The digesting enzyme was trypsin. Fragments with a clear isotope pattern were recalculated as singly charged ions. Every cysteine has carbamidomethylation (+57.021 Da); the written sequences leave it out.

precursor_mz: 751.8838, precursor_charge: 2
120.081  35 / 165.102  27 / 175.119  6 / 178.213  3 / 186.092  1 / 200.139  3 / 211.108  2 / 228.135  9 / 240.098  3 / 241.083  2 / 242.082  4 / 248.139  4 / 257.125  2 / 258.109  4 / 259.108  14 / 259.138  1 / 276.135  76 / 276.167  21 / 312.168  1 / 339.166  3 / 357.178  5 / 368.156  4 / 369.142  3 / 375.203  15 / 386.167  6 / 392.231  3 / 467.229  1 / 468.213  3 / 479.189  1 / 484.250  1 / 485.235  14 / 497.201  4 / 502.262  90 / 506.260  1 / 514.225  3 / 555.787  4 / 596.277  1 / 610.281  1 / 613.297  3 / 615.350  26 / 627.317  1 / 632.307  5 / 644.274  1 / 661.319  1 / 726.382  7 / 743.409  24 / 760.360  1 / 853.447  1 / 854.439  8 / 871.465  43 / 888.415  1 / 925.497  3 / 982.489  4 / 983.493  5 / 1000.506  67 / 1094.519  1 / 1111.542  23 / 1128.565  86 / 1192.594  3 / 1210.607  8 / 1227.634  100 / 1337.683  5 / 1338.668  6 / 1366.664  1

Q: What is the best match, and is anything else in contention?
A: FQVQEQQLPETR, probability 99%

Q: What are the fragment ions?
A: 120.081 [Imm-F], 175.119 [y1], 200.139 [internal-QV-CO], 228.135 [internal-QV], 240.098 [internal-QE-H2O], 248.139 [a2], 257.125 [internal-QQ], 258.109 [internal-QE], 259.108 [b2-NH3], 259.138 [y2-NH3], 276.135 [b2], 276.167 [y2], 339.166 [internal-VQE-H2O], 357.178 [internal-VQE], 368.156 [internal-QEQ-H2O], 375.203 [b3], 386.167 [internal-QEQ], 484.250 [y4-H2O], 485.235 [y4-NH3], 502.262 [y4], 514.225 [internal-QEQQ], 555.787 [y9-H2O++], 615.350 [y5], 632.307 [b5], 726.382 [y6-NH3], 743.409 [y6], 760.360 [b6], 853.447 [y7-H2O], 854.439 [y7-NH3], 871.465 [y7], 888.415 [b7], 982.489 [y8-H2O], 983.493 [b8-H2O], 1000.506 [y8], 1111.542 [y9-NH3], 1128.565 [y9], 1210.607 [y10-NH3], 1227.634 [y10], 1337.683 [y11-H2O], 1338.668 [y11-NH3]

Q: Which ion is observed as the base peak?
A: What appears at m/z 1227.634 is y10, namely the last 10 residues (VQEQQLPETR), charge 1+.

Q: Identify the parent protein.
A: 116 kDa U5 small nuclear ribonucleoprotein component (LOC113494621, A0A7E5VKK1, Trichoplusia ni), residues 102 to 113.

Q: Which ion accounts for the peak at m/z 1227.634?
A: The annotation at m/z 1227.634 is y10, which stands for the last 10 residues (VQEQQLPETR), charge 1+.